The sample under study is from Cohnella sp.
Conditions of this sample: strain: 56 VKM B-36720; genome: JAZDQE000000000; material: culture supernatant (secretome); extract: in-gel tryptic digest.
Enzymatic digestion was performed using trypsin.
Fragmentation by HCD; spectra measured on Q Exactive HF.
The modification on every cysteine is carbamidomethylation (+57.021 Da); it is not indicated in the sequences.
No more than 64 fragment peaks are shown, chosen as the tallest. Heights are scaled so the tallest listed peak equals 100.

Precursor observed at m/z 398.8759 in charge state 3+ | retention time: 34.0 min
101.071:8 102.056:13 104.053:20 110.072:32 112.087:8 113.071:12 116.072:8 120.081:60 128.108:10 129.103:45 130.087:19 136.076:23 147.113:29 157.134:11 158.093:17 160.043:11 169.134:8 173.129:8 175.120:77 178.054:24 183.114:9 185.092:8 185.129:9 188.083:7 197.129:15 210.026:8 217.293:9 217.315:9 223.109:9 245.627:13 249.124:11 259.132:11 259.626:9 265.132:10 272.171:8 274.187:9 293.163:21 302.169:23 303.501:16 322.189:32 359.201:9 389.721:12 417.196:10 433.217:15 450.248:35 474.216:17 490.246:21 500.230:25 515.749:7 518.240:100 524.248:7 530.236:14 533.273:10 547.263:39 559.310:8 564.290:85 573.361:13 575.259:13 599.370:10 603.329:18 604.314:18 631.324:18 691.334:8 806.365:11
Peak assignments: 101.071 = immonium Q | 102.056 = immonium E | 104.053 = immonium M | 112.087 = immonium R-NH3 | 120.081 = immonium F | 158.093 = y1-NH3 | 175.120 = y1 | 259.626 = b4++ | 322.189 = y2 | 389.721 = y6++ | 417.196 = b3 | 433.217 = y3-NH3 | 450.248 = y3 | 490.246 = a4 | 500.230 = b4-H2O | 518.240 = b4 | 547.263 = y4-NH3 | 564.290 = y4 | 603.329 = a5 | 631.324 = b5
Matches:
#1 MRETINQFR (confidence 0.99)
Theoretical neutral mass: 1193.5975 Da
Share of listed intensity explained: 51%
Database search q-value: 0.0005
From protein: Toxic anion resistance protein (KB449_22275, A0ABT6TN04)
Position in protein: 350-358
Precursor neutral mass: 1193.606 Da
Stretches of unproven order: M1-E3